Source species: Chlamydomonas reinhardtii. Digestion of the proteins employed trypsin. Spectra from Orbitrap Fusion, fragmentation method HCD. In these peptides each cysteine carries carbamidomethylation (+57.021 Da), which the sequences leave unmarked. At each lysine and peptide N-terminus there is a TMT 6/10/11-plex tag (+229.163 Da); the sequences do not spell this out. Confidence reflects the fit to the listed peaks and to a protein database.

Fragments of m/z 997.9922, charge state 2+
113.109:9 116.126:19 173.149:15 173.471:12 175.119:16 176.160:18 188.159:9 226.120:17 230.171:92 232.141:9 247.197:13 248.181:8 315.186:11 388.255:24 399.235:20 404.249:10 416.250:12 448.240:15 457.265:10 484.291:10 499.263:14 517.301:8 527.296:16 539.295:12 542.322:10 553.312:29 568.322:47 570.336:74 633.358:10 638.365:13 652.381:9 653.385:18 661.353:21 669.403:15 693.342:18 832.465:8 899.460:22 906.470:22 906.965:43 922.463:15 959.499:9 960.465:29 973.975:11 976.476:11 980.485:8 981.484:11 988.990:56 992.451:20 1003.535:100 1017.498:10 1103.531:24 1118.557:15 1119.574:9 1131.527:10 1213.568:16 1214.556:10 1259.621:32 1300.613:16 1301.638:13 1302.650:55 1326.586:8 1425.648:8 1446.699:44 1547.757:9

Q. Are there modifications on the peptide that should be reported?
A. Yes, the peptide carries dioxidation on W1.

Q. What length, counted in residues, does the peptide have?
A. 16 residues.

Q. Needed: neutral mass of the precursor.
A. Take the m/z, subtract 1.00728, multiply what remains by 2, and you get 1993.970 Da.

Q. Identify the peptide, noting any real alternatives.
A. W(diox)TGSPSDGNYVPQLGR, probability 0.90

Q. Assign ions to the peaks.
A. 175.119 y1+, 230.171 intact tag, 232.141 y2+, 448.240 b1+, 553.312 y5-NH3+, 570.336 y5+, 652.381 y6-NH3+, 669.403 y6+, 693.342 b4+, 832.465 y7+, 988.990 precursor-H2O++, 992.451 b7+, 1003.535 y9+, 1118.557 y10+, 1302.650 y12+, 1326.586 b10+, 1425.648 b11+, 1446.699 y14+, 1547.757 y15+

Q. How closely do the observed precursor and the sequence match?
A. The m/z calculates to 997.9921, so the error is +0.1 ppm.

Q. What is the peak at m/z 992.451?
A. It is b7+ at m/z 992.451: the first 7 residues (WTGSPSD), charge 1+.

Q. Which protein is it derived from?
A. Flagellar associated protein (CHLRE_02g077800v5, A0A2K3E0C1), residues 701 to 716.

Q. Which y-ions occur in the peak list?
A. y1, y2, y5, y6, y7, y9, y10, y12, y14 and y15.